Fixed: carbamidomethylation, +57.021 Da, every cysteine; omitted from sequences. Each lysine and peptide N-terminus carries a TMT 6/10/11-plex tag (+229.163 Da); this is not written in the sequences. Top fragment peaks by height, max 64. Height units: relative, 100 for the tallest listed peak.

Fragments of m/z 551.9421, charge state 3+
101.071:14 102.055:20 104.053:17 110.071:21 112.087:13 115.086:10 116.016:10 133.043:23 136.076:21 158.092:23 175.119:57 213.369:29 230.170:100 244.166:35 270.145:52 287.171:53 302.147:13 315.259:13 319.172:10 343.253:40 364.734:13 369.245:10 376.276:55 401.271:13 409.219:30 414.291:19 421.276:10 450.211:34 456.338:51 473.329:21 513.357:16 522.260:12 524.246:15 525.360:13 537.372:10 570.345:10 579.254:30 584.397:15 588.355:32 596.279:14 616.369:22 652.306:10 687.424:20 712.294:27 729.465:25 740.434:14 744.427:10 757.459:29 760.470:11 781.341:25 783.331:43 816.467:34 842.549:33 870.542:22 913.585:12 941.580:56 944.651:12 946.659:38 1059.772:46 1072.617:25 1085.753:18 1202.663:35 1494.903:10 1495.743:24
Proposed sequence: ILCQEEQDAYR
Estimated probability: 99%
Other possibilities: none close
Elemental formula: C67[13C]4H113N18[15N]O24S | Calculated mass: 1652.8031 Da | Mass error: +0.8 ppm | Backbone bonds with an ion: 9 of 10 | Protein match: Lys-63-specific deubiquitinase BRCC36 (BRCC3, P46736) | Protein positions: 238-248 | Measured neutral mass: 1652.804 Da | Order not fixed by the main ion series: A9-Y10
Fragment assignments: 230.170 = tag ion; 175.119 = y1; 456.338 = b2; 343.253 = b1; 409.219 = y3; 781.341 = y6; 158.092 = y1-NH3; 133.043 = C(cam) immonium; 616.369 = b3; 136.076 = Y immonium; 102.055 = E immonium; 524.246 = y4; 101.071 = Q immonium; 315.259 = a1; 112.087 = R-NH3 immonium; 652.306 = y5; 744.427 = b4

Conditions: The sample originates from Homo sapiens. Sample details: material: esophageal biopsy; multiplexed: Barrett's esophagus, paired adjacent normal and non-Barrett's control biopsies. Proteins were subjected to digestion with trypsin. The experiment used Q Exactive HF-X as its mass spectrometer. These are deconvoluted peaks, so an ion of higher charge, the precursor included, can appear at its 1+ m/z.